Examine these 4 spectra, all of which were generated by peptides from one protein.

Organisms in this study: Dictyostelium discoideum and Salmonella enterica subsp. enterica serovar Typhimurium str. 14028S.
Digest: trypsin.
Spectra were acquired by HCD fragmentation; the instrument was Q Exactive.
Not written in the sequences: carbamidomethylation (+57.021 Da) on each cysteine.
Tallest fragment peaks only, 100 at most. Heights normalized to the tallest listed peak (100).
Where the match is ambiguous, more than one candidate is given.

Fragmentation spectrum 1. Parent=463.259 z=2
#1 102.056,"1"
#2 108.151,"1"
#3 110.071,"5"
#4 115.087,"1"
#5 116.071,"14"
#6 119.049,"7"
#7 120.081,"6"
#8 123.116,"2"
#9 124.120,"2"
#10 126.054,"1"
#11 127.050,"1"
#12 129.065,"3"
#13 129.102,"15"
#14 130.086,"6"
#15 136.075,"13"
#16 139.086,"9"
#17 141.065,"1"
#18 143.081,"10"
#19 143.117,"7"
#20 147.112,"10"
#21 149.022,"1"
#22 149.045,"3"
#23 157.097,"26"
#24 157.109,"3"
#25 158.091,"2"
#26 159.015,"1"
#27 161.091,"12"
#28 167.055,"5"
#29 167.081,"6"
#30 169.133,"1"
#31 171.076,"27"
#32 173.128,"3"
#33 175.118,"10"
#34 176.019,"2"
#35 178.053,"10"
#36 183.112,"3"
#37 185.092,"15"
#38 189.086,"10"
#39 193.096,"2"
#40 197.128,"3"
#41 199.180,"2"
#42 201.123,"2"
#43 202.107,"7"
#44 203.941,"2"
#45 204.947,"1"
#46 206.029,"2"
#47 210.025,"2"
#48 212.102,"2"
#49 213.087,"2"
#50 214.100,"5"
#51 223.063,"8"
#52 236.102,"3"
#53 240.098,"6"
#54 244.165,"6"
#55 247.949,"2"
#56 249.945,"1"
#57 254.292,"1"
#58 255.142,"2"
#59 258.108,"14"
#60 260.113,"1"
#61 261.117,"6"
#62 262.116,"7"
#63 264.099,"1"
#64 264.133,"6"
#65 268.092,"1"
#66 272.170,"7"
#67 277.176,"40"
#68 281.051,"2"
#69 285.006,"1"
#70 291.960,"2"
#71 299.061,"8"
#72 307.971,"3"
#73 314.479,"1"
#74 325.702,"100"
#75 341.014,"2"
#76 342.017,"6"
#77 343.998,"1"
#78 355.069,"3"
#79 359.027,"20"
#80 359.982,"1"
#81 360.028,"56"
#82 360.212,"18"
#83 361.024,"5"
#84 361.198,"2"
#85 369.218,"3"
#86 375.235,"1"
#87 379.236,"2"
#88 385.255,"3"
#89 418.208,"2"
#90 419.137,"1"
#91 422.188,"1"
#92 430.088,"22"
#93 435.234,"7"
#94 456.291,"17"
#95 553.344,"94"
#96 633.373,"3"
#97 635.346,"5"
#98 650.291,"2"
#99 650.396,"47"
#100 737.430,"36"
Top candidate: STSPPALPR
ID confidence: 0.99
Not ruled out: none
Ions assigned: y6^2+ at 325.702, y5 at 553.344, y6 at 650.396, y5^2+ at 277.176, y7 at 737.430, b2-18 at 171.076, int. SP-28 at 157.097, y7-18^2+ at 360.212, y4 at 456.291, int. SP at 185.092, b3-18 at 258.108, a2 at 161.091, b2 at 189.086, y1 at 175.118, y2 at 272.170, int. SP-18 at 167.081, y7^2+ at 369.218, y6-17 at 633.373, y3 at 385.255, y1-18 at 157.109, y2-17 at 255.142, y1-17 at 158.091, int. PPAL at 379.236

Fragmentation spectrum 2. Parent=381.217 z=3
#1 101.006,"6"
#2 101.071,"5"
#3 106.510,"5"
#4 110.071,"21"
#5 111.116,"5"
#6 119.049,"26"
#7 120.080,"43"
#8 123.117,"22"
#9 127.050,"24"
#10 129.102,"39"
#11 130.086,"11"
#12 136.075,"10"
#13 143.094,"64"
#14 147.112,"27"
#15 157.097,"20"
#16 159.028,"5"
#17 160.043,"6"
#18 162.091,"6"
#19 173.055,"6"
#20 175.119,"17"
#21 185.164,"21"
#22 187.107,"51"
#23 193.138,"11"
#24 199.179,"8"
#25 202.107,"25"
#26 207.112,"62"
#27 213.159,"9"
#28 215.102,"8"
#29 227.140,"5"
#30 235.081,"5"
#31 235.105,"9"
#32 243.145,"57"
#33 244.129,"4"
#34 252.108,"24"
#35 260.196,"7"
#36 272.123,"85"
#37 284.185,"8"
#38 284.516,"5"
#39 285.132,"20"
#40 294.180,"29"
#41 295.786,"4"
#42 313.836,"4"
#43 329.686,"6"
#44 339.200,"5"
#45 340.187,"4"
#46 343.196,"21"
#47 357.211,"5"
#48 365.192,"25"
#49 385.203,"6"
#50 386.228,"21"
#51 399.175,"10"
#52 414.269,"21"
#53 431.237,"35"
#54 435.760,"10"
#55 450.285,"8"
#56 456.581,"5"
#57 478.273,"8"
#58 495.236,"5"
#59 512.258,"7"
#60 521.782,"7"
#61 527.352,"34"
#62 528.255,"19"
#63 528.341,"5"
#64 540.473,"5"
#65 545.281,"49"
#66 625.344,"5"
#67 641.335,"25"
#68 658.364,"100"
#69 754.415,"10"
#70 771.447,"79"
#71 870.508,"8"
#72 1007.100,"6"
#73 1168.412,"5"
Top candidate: VGDVLLNHFK
ID confidence: 0.99
Not ruled out: none
Ions assigned: y5 at 658.364, b3 at 272.123, y6 at 771.447, int. DV-28 at 187.107, y4 at 545.281, immonium F at 120.080, a2 at 129.102, y3 at 431.237, y2 at 294.180, y1 at 147.112, int. LNH at 365.192, y5-17 at 641.335, int. NH at 252.108, immonium H at 110.071, y6^2+ at 386.228, int. VL-28 at 185.164, int. HF at 285.132, b2 at 157.097, y4-17 at 528.255, y1-17 at 130.086, y6-17 at 754.415, int. NHF at 399.175, y7^2+ at 435.760, int. VL at 213.159, int. LLNH at 478.273, y7 at 870.508, int. DV at 215.102, int. LNHF at 512.258, y9^2+ at 521.782, y5^2+ at 329.686, int. GDVL at 385.203, int. GD at 173.055, a3 at 244.129

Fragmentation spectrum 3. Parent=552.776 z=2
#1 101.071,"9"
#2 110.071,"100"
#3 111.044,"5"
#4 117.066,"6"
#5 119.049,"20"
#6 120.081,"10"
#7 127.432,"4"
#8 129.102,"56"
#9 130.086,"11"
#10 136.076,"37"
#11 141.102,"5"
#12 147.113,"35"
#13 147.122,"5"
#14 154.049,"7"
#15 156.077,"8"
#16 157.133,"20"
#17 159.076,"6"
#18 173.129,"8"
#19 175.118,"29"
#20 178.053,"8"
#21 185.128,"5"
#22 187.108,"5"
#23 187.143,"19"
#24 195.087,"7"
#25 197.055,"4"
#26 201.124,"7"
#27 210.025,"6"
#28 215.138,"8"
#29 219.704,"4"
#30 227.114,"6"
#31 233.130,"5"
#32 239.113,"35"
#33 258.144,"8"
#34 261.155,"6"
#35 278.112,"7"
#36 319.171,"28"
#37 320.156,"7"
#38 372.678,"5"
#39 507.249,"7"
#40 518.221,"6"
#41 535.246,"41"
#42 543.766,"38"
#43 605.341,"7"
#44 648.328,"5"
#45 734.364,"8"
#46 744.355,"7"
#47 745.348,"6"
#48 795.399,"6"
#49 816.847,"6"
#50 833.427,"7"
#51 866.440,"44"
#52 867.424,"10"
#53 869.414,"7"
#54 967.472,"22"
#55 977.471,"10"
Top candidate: HTAFLTDSGR
ID confidence: 0.99
Not ruled out: none
Ions assigned: immonium H at 110.071, y8 at 866.440, y5 at 535.246, p-18^2+ at 543.766, b2 at 239.113, y1 at 175.118, y3 at 319.171, y9 at 967.472, int. LT-28 at 187.143, immonium F at 120.081, int. LT at 215.138, int. TAF at 320.156, y7 at 795.399, y5-17 at 518.221, y6 at 648.328

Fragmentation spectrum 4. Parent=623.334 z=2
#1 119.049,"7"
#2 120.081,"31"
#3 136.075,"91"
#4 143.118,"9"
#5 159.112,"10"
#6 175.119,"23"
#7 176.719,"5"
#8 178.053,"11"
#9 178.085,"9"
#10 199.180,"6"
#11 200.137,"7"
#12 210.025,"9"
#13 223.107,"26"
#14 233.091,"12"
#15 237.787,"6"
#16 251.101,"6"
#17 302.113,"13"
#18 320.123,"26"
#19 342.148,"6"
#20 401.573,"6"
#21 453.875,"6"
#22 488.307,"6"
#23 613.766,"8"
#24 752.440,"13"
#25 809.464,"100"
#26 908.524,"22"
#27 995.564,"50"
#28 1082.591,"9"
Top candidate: YSSVGGFIFLR
ID confidence: 0.99
Not ruled out: none
Ions assigned: y7 at 809.464, immonium Y at 136.075, y9 at 995.564, immonium F at 120.081, b3-18 at 320.123, a2 at 223.107, y1 at 175.119, y8 at 908.524, y6 at 752.440, b2-18 at 233.091, y10 at 1082.591, b2 at 251.101

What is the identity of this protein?
Regulator of chromosome condensation domain-containing protein (DDB_G0269934, Q55CR5, Dictyostelium discoideum).